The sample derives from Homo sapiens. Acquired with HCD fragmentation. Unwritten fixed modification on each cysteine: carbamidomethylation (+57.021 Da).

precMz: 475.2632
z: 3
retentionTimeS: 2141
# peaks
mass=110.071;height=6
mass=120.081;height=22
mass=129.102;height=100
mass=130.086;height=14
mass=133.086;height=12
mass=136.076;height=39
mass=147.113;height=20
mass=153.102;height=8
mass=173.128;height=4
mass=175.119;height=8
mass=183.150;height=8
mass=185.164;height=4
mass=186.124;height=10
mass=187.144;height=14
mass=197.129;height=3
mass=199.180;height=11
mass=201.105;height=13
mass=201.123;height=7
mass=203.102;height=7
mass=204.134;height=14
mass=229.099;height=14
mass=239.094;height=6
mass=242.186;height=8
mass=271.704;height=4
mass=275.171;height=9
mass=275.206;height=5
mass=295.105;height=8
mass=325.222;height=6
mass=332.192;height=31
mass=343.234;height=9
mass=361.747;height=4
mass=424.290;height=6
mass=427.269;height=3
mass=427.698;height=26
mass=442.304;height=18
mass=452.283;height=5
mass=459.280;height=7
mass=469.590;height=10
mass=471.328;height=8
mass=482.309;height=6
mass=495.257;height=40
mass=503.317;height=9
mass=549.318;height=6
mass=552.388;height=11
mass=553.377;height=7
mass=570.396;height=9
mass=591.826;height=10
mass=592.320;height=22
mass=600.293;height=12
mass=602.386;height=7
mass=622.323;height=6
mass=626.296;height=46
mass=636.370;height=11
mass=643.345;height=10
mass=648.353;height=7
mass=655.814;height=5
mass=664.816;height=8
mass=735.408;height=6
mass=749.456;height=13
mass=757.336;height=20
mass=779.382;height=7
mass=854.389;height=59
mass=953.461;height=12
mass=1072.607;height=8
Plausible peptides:
  KTIKVPMMYGAGK	0.99
Theoretical neutral mass: 1422.7727 Da
Error: -3.5 ppm
Bonds covered: 10 of 12
Protein's organism: Homo sapiens
Ions assigned:
129.102	y1-H2O+
130.086	y1-NH3+
136.076	imm Y
147.113	y1+
186.124	y2-H2O+
197.129	internal VP
201.105	internal PM-CO
204.134	y2+
229.099	internal PM
242.186	internal IK
275.171	y3+
325.222	b3-H2O+
332.192	y4+
343.234	b3+
427.698	y8++
442.304	internal TIKV
469.590	precursor-NH3+++
471.328	b4+
495.257	y5+
552.388	b5-H2O+
570.396	b5+
626.296	y6+
757.336	y7+
854.389	y8+
953.461	y9+